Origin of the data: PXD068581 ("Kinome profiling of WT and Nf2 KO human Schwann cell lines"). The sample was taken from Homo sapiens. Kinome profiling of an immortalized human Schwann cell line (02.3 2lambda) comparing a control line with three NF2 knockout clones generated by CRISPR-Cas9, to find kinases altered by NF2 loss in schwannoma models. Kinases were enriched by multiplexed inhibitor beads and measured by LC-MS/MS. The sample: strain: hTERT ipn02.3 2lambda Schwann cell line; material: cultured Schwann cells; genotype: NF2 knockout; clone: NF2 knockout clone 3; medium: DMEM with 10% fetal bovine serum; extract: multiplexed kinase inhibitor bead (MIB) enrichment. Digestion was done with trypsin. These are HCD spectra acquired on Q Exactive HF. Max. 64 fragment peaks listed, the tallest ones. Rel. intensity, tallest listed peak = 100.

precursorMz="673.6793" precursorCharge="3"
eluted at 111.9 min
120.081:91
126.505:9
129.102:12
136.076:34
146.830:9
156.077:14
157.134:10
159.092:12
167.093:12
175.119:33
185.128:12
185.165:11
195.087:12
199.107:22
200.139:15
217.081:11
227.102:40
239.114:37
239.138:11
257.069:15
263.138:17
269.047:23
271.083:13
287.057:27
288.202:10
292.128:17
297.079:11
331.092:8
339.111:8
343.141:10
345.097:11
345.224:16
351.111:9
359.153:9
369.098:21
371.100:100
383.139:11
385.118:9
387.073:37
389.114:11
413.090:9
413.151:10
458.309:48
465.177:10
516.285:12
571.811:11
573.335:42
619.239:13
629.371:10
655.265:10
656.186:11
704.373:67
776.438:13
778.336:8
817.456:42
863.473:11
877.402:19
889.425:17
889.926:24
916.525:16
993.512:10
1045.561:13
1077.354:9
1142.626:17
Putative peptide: LAYQGQDTPEVLMDIGLR
Estimated confidence: very strong, 99%
Matched intensity: 31%; Backbone bonds with an ion: 11 of 17; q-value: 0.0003; Observed mass: 2018.016 Da; Order not shown by the fragments: L1-A2, Y3-T8
Fragment matches: 136.076 immonium Y; 157.134 a2; 175.119 y1; 185.128 b2; 288.202 y2; 345.224 y3; 458.309 y4; 571.811 y10²⁺; 573.335 y5; 704.373 y6; 817.456 y7; 877.402 b8; 916.525 y8; 1045.561 y9; 1142.626 y10